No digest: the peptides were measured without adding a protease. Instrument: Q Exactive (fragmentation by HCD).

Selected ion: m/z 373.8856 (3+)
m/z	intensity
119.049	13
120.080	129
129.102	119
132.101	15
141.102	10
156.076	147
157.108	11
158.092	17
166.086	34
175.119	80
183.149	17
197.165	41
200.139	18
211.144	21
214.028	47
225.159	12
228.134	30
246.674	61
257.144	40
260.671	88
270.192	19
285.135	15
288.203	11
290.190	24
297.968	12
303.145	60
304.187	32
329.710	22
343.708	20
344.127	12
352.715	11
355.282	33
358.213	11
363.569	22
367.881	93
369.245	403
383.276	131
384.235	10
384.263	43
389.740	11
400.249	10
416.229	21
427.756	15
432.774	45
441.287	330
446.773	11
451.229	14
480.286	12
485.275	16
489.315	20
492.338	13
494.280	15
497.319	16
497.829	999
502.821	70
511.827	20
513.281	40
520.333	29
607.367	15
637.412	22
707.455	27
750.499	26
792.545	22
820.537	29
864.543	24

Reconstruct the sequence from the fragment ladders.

The neutral mass is 1118.635 Da for the 3+ precursor at m/z 373.8856.

Starting from water plus a proton (19.018), the y series reads from the C-terminus:
y1 156.076: +137.058 = H
y2 303.145: +147.069 = F
y3 416.229: +113.084 = L/I
y4 513.281: +97.052 = P
MH+ minus the last y ion: 606.36 = an unread stretch

In the b series, reading runs from the N-terminus and begins at a proton (1.007):
b2 270.192: +269.185 = a gap consistent with L/I + R
b3 383.276: +113.084 = L/I
b4 520.333: +137.057 = H
b5 607.367: +87.034 = S

That gives <gap 269.185>LHSPLFH; these steps do not settle the rest. I and L are not distinguished.

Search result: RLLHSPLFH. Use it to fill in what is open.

- RL: calculated 269.185, observed 269.185
The whole peptide comes to 1118.635 Da, against 1118.635 measured.

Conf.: almost certain
Assigned peaks: imm F at 120.08; y1 at 156.08; y4(2+) at 257.14; b4(2+) at 260.67; b2 at 270.19; y2-H2O at 285.14; y2 at 303.15; b5(2+) at 304.19; b6-H2O(2+) at 343.71; b6(2+) at 352.72; a3 at 355.28; int. PLF at 358.21; parent-H2O(3+) at 367.88; b3 at 383.28; b7-H2O(2+) at 400.25; y3 at 416.23; a4 at 492.34; y4 at 513.28; b4 at 520.33; b5 at 607.37